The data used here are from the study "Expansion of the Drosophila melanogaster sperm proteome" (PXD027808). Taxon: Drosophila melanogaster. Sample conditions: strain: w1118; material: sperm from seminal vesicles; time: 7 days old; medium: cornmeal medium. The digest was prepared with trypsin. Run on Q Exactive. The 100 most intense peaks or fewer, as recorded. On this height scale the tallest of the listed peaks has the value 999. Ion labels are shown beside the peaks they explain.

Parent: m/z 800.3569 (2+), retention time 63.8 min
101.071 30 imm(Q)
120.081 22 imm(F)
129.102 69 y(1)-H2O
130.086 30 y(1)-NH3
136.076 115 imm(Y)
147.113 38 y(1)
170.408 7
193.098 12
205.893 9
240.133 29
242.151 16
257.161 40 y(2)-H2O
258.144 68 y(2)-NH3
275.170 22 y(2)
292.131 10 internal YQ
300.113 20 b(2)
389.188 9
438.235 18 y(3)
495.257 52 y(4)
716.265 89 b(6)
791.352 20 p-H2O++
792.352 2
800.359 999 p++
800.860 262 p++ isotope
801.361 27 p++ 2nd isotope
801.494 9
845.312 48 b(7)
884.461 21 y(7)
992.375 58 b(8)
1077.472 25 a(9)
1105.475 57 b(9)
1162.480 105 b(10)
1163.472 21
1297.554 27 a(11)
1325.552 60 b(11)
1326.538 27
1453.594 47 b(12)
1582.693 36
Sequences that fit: {"C(pyrocam)RETADEFLGYQK": "more likely than not"}
Measured neutral mass: 1598.699 Da